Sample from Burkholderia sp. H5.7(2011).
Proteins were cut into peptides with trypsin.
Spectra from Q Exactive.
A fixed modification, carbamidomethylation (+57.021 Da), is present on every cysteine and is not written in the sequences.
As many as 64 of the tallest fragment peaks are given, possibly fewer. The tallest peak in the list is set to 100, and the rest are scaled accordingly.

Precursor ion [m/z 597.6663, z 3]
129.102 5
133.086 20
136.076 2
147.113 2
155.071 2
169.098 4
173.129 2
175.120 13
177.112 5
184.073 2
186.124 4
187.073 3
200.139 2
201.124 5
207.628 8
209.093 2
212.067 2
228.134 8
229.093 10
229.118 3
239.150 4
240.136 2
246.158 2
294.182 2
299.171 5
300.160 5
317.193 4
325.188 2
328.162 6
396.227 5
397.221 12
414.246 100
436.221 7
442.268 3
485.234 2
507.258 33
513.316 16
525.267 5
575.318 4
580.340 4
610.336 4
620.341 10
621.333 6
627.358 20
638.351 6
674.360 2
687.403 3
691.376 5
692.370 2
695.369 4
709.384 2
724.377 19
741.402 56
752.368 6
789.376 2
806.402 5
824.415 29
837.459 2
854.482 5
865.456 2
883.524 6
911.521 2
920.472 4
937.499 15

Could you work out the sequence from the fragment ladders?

Neutral mass 1789.977 Da (precursor m/z 597.6663, 3+).

The y ladder begins at 19.018 (water plus a proton) and is read from the C-terminus:
y1 175.120: +156.102 = R
y2 246.158: +71.038 = A
y3 317.193: +71.035 = A
y4 414.246: +97.053 = P
y5 513.316: +99.070 = V
y6 627.358: +114.042 = N
y7 741.402: +114.044 = N
y8 854.482: +113.080 = L/I
Subtract the last y ion from the whole peptide (MH+): 936.50 = a stretch that the mass alone does not identify

b ions, from the N-terminus, starting at a proton (1.007):
b ion 525.267: +524.260 = a stretch that the mass alone does not identify
b ion 638.351: +113.084 = L/I
b ion 709.384: +71.033 = A
b ion 824.415: +115.031 = D
b ion 937.499: +113.084 = L/I

Result: (524.260 Da)LADLLNNVPAAR, incomplete where a mass is shown. I and L are not distinguished.

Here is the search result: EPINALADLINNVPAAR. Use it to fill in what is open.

EPINA accounts for the 524.260 gap (calc. 524.259).
Whole peptide: calculated 1789.969 Da, measured 1789.977.

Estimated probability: 99%
Explained peaks: y1 (175.120), y2 (246.158), y3 (317.193), y4 (414.246), y4++ (207.628), y5 (513.316), y6 (627.358), y7 (741.402), y8 (854.482), b5 (525.267), b6 (638.351), b7 (709.384), b8 (824.415), b9 (937.499), y4-NH3 (397.221), y6-NH3 (610.336), y7-NH3 (724.377), y8-NH3 (837.459), b2-H2O (209.093), b4-H2O (436.221), b5-H2O (507.258), b6-H2O (620.341), b7-H2O (691.376), b7-NH3 (692.370), b8-H2O (806.402), b9-NH3 (920.472), int(PA) (169.098), int(AD) (187.073), int(IN-CO) (200.139), int(DL-CO) (201.124), int(IN) (228.134), int(NN) (229.093), int(DL) (229.118), int(PAA) (240.136), int(INA) (299.171), int(PIN) (325.188), int(NNV) (328.162), int(PINA) (396.227)